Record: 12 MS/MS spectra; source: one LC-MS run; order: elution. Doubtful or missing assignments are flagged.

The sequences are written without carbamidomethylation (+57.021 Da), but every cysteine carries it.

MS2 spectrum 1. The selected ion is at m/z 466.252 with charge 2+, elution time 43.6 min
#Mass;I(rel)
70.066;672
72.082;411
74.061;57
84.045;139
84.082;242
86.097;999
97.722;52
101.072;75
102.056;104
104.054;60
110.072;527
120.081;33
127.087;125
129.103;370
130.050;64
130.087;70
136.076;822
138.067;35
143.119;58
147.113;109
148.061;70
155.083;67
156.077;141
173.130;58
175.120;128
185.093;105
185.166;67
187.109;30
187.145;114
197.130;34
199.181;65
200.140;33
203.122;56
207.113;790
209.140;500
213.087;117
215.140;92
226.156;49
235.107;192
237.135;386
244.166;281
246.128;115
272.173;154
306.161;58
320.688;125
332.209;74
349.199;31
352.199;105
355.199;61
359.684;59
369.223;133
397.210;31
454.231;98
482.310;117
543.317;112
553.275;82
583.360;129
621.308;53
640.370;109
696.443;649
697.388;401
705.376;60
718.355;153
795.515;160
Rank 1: unknown

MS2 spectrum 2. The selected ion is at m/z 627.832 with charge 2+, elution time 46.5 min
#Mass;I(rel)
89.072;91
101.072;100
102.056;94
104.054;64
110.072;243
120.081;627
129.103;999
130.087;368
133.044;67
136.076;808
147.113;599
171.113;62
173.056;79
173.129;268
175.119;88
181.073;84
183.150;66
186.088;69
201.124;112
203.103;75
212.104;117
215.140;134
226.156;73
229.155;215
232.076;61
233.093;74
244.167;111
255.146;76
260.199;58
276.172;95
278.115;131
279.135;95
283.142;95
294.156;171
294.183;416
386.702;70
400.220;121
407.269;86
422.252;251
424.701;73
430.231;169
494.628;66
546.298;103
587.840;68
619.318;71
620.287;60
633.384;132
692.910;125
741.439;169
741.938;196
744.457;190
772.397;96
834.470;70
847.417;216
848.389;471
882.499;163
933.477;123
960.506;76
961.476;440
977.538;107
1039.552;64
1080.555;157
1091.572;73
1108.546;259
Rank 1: YNEGRVEIFK
Match confidence: probable
Lower-ranked matches: none
Bond coverage: 6 of 9; Protein's organism: Nematostella vectensis
Interpreted peaks:
- 147.113: y1 +K
- 294.183: y2 +F
- 407.269: y3 +I
- 977.538: y8
- 546.298: y9^2+ +N
- 278.115: b2 +YN
- 620.287: b5 +EGR
- 848.389: b7 +VE
- 424.701: b7^2+
- 961.476: b8 +I
- 1108.546: b9 +F
- 129.103: y1-H2O
- 130.087: y1-NH3
- 276.172: y2-H2O
- 933.477: a8
- 1080.555: a9
- 619.318: parent-NH3^2+
- 102.056: E immonium
- 120.081: F immonium
- 136.076: Y immonium

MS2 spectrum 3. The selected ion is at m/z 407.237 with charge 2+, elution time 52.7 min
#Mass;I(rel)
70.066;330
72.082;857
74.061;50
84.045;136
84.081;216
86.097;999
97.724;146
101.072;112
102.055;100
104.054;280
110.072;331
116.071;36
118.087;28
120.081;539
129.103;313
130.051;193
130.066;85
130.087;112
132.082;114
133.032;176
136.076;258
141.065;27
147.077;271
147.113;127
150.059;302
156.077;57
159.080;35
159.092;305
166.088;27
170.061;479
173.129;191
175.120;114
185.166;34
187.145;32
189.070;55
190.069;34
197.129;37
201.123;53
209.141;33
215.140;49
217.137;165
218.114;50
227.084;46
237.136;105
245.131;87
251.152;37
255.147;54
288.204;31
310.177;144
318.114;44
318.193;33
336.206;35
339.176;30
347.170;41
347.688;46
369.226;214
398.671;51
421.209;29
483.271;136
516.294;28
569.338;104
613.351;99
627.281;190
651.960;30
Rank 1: TVPFPPR
Match confidence: outside chance
Lower-ranked matches: none
Interpreted peaks:
- 175.120: y1 +R
- 369.226: y3 +PP
- 516.294: y4 +F
- 613.351: y5 +P
- 201.123: b2 +TV
- 255.147: y2-NH3
- 74.061: a1
- 173.129: a2
- 70.066: P immonium
- 72.082: V immonium
- 120.081: F immonium

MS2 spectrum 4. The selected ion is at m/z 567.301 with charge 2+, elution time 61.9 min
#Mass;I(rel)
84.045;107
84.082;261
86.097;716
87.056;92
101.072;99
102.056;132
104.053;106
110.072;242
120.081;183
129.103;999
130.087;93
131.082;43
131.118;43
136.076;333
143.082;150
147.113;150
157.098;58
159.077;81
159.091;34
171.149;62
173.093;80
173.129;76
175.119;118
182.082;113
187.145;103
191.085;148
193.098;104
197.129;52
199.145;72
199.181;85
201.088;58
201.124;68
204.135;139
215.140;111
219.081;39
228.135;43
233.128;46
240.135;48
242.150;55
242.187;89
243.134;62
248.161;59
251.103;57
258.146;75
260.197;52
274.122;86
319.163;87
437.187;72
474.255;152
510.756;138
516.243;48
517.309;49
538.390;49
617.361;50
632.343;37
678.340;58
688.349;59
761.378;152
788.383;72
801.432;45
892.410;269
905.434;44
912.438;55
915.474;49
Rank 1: IKMDDLVDGK
Match confidence: probable
Lower-ranked matches: none
Bond coverage: 5 of 9; Protein's organism: Nematostella vectensis
Interpreted peaks:
- 147.113: y1 +K
- 204.135: y2 +G
- 319.163: y3 +D
- 892.410: y8
- 510.756: y9^2+ +K
- 242.187: b2 +IK
- 129.103: y1-H2O
- 130.087: y1-NH3
- 84.082: K-NH3 immonium
- 86.097: L/I immonium
- 104.053: M immonium

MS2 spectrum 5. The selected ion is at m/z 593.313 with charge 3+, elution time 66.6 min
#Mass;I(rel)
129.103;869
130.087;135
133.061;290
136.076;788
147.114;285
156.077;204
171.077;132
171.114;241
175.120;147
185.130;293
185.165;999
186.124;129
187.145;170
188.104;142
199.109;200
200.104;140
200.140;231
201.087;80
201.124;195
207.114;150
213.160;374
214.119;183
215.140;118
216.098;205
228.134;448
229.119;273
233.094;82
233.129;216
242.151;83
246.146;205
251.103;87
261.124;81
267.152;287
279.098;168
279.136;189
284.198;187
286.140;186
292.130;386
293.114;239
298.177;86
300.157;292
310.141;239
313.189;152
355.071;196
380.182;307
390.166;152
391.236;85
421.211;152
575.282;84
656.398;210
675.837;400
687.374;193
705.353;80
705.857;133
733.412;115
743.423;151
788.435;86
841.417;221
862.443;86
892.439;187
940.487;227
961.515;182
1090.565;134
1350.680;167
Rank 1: IVNTPYEVEMNVNKK
Match confidence: probable
Lower-ranked matches: none
Bond coverage: 7 of 14; Protein's organism: Nematostella vectensis
Interpreted peaks:
- 147.114: y1 +K
- 733.412: y6
- 862.443: y7 +E
- 961.515: y8 +V
- 1090.565: y9 +E
- 1350.680: y11 +PY
- 675.837: y11^2+
- 213.160: b2 +IV
- 129.103: y1-H2O
- 130.087: y1-NH3
- 185.165: a2
- 390.166: internal PYE
- 136.076: Y immonium

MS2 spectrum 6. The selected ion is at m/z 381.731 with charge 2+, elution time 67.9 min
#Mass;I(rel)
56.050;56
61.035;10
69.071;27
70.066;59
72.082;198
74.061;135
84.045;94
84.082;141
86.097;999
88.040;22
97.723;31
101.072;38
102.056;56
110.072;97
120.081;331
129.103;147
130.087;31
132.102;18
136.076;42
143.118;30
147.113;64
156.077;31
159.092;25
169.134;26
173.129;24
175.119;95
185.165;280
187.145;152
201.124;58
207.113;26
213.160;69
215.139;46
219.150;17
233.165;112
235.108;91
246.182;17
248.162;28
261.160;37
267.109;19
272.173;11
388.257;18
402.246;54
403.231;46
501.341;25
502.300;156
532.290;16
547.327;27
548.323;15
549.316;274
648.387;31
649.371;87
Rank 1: LFVAANK
Match confidence: favoured
Lower-ranked matches: none
Interpreted peaks:
- 147.113: y1 +K
- 403.231: y4 +AAN
- 649.371: y6 +FV
- 261.160: b2 +LF
- 502.300: b5 +VAA
- 129.103: y1-H2O
- 130.087: y1-NH3
- 233.165: a2
- 72.082: V immonium
- 84.082: K-NH3 immonium
- 86.097: L/I immonium
- 120.081: F immonium

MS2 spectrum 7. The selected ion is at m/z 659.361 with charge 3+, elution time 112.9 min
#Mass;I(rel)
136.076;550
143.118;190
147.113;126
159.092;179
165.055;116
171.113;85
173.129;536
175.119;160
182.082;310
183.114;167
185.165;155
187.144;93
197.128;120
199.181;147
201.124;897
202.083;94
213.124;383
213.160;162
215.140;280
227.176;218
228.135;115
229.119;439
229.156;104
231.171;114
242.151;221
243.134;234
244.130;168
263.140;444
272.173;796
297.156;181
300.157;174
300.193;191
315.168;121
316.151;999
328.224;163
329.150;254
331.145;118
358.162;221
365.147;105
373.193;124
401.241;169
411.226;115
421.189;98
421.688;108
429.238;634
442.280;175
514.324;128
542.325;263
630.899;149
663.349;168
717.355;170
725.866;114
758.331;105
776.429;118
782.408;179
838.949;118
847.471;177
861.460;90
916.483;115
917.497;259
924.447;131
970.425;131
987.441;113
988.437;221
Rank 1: SLVLIQGDLIDKDYLDR
Match confidence: favoured
Lower-ranked matches: none
Interpreted peaks:
- 175.119: y1 +R
- 924.447: y7
- 725.866: y12^2+
- 782.408: y13^2+ +I
- 838.949: y14^2+ +L
- 201.124: b2 +SL
- 300.193: b3 +V
- 717.355: y12-NH3^2+
- 183.114: b2-H2O
- 173.129: a2
- 136.076: Y immonium

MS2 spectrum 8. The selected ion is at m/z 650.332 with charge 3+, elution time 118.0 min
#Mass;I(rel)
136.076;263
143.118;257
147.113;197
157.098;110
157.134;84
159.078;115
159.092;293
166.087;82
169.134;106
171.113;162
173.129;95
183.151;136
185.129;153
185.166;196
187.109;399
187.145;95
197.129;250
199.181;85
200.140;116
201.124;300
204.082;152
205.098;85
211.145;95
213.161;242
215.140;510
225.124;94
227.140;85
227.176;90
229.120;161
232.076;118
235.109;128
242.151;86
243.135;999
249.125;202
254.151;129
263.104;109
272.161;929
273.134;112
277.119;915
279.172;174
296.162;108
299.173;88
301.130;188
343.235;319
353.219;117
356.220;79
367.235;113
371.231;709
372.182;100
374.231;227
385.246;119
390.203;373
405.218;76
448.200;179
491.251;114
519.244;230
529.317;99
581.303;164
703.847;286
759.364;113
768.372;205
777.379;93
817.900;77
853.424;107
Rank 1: unknown

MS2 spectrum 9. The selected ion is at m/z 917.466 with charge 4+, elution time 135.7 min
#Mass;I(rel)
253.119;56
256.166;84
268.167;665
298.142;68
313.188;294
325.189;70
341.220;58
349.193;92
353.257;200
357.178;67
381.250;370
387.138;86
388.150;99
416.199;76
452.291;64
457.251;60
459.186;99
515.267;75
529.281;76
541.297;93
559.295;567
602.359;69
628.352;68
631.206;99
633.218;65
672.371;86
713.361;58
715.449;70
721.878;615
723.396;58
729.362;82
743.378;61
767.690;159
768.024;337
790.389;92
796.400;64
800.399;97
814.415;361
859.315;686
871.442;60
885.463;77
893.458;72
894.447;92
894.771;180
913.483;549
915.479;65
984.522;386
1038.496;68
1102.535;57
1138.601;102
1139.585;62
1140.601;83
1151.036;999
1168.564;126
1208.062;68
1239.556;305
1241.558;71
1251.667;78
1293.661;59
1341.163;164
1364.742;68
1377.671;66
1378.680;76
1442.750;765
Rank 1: no confident match

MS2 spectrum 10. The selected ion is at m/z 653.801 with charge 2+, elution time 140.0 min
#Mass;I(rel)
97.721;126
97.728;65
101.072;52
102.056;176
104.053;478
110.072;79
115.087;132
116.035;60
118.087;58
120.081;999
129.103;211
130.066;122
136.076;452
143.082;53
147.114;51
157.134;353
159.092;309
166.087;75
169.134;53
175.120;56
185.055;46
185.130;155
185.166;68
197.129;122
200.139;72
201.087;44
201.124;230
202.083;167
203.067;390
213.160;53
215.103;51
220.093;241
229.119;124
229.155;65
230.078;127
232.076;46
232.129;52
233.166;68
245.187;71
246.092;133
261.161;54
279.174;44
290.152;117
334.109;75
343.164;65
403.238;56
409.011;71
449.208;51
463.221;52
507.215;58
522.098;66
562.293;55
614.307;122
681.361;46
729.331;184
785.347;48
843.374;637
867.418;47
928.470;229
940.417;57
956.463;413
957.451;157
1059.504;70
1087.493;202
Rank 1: unassigned

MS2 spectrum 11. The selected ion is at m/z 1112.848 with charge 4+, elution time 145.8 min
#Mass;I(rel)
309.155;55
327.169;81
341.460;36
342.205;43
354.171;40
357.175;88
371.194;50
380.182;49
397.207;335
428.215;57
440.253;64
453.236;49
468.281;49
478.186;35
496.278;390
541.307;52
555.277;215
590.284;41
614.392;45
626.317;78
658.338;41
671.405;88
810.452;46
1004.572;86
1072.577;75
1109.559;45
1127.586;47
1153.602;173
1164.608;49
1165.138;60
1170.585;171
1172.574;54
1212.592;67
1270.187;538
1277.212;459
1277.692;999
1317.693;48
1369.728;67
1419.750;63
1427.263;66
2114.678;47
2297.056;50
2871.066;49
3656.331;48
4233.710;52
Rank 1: no reliable match

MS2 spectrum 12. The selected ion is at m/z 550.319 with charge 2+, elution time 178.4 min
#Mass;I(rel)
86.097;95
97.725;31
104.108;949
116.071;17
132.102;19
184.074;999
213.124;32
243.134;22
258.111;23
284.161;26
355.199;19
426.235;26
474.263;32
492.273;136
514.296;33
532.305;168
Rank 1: no confident match

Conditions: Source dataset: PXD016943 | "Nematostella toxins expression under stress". The sample derives from Nematostella vectensis. Three female polyps per tube frozen in liquid nitrogen, lysed in 8 M urea/400 mM ammonium bicarbonate, centrifuged, BCA assay; 10 µg protein analysed by LC-MS/MS on Q Exactive Plus, label-free quantification, technical triplicates. Conditions of this sample: material: whole polyps (3 females pooled); strain: North Carolina population; treatment: control (20 °C, normal conditions). enzyme=trypsin. Fragmentation: HCD.